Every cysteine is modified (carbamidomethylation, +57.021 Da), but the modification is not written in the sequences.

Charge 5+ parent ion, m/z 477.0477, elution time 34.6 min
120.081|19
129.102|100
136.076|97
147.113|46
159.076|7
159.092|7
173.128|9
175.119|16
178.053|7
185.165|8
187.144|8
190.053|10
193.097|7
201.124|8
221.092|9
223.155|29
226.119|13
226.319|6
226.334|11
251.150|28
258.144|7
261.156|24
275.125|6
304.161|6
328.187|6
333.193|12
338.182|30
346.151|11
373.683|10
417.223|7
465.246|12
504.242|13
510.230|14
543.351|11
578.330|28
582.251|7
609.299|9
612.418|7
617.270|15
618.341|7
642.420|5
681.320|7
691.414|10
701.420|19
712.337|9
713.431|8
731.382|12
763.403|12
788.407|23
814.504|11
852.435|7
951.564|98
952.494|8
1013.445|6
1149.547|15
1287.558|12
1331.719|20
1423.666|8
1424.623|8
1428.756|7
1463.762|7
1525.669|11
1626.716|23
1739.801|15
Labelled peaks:
y1-H2O	129.102
y1	147.113
immonium W	159.092
y2-H2O	258.144
y5	504.242
b5	543.351
b6	642.420
y7	712.337
y9	1013.445
y11	1287.558
y12	1424.623
y13	1525.669
y14	1626.716
y15	1739.801
Leading candidate: VKLTTVLTTHHHWDHAGGNEK (99%)
Mods: none
Error: -0.6 ppm
Intensity explained: 26%
Organism: Rattus norvegicus
Observed mass: 2380.202 Da
Probably co-isolated: HIDVLINK, charge 2, m/z 476.28; its peaks: b2 251.150, y2 261.156, b4 465.246, b5 578.330, b6 691.414, y6 701.420, y7 814.504

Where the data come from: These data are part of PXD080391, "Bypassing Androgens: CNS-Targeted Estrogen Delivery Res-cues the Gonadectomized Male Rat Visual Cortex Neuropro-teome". The biological material was derived from Rattus norvegicus. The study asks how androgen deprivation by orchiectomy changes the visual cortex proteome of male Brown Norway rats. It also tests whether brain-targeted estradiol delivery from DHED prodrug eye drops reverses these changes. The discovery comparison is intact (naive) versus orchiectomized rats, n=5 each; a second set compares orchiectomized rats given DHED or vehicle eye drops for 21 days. Sample details: strain: Brown Norway; material: visual cortex. Digestion enzyme: trypsin. Mass spectrometer used: Orbitrap Exploris 480.